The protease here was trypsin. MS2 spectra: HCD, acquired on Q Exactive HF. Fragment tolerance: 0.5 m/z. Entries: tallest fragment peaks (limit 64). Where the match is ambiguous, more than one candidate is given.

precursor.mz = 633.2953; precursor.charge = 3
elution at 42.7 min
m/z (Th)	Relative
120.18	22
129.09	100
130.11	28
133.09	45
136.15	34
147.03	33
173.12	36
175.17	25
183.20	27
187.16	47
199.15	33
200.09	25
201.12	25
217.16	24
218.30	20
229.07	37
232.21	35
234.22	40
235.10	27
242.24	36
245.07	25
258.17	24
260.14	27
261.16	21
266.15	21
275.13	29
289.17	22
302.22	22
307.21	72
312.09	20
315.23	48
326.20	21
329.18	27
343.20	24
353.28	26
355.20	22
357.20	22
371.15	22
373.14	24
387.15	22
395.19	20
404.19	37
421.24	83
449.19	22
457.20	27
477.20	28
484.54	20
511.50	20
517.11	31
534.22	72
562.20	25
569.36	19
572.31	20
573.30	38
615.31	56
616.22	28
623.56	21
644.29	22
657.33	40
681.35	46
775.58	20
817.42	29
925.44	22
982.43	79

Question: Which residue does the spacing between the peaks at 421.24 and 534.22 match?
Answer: They sit 112.98 apart, and that matches leucine or isoleucine (L/I) (residue mass 113.08).

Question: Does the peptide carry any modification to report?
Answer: Yes. Reportable: carbamidomethylation on C7 and carbamidomethylation on C15.

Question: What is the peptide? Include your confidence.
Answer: LKESAQC[Carbamidomethyl]VGDEFLNC[Carbamidomethyl]K
ID confidence: near certain

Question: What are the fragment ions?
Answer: y1 +K 147.03 | y2 +C[Carbamidomethyl] 307.21 | y3 +N 421.24 | y4 +L 534.22 | y5 +F 681.35 | y7 +DE 925.44 | y8 +G 982.43 | b2 +LK 242.24 | b3 +E 371.15 | b6 +SAQ 657.33 | b6²⁺ 329.18 | b7 +C[Carbamidomethyl] 817.42 | y1-H2O 129.09 | y2-H2O 289.17 | b3-H2O 353.28 | a3 343.20 | Imm-F 120.18

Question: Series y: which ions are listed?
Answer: y1, y2, y3, y4, y5, y7 and y8.

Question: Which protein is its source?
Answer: Sorting nexin-8 (SNX8, Q9Y5X2), residues 186 to 201.

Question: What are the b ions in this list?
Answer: b2, b3, b6 and b7.

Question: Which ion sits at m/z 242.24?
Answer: m/z 242.24, ion b2, the first 2 residues (LK), charge 1+.